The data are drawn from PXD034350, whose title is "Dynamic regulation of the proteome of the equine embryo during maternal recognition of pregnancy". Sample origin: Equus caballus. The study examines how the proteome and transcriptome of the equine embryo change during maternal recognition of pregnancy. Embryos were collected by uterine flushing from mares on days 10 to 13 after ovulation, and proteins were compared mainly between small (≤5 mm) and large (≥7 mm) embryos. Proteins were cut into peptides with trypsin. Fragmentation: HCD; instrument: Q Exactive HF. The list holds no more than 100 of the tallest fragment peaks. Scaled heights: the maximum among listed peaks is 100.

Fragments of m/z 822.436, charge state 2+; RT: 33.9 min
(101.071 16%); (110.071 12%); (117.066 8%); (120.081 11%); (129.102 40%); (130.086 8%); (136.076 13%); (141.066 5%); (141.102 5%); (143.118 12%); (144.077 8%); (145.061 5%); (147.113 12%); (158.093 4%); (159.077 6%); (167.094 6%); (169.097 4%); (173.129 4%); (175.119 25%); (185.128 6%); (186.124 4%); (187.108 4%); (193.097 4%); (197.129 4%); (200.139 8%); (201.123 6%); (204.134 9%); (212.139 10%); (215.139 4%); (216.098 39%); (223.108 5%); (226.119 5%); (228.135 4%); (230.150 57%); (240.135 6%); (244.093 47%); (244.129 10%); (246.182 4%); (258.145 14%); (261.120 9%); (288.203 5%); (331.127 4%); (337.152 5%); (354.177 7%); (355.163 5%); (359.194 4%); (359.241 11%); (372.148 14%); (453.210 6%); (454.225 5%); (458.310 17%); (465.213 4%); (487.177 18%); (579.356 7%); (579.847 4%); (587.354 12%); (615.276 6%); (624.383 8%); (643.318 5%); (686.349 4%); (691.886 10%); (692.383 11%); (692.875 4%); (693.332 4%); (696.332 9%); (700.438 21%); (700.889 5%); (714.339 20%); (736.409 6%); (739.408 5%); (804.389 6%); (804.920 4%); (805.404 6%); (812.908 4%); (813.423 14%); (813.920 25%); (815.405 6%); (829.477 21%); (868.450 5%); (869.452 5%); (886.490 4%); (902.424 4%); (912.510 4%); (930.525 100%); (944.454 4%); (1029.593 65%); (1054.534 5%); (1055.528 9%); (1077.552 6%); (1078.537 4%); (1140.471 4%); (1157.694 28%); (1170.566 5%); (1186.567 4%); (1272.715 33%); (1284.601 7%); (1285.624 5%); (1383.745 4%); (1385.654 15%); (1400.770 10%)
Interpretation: [+57.0215]-DAQDKVTELEVALR (toss-up, 50%); else D[+57.0215]AQDKVTELEVALR (toss-up, 40%)
These differ only in where the modification sits.
Protein's organism: Equus caballus
Neutral mass: 1642.857 Da
Assigned peaks, taking the likeliest candidate: 101.071 (imm. Q); 145.061 (a1+); 158.093 (y1-NH3+); 173.129 (int. VT-CO); 175.119 (y1+); 185.128 (int. AL); 201.123 (int. VT); 216.098 (a2+); 244.093 (b2+); 244.129 (int. DK); 288.203 (y2+); 359.241 (y3+); 372.148 (b3+); 458.310 (y4+); 487.177 (b4+); 579.356 (y10++); 587.354 (y5+); 615.276 (b5+); 643.318 (b11++); 686.349 (a6+); 691.886 (y12-H2O++); 692.383 (y12-NH3++); 696.332 (b6-H2O+); 700.438 (y6+); 700.889 (y12++); 714.339 (b6+); 736.409 (y13++); 813.423 (prec-H2O++); 813.920 (prec-NH3++); 829.477 (y7+); 912.510 (y8-H2O+); 930.525 (y8+); 1029.593 (y9+); 1157.694 (y10+); 1186.567 (b10+); 1272.715 (y11+); 1285.624 (b11+); 1383.745 (y12-NH3+); 1400.770 (y12+)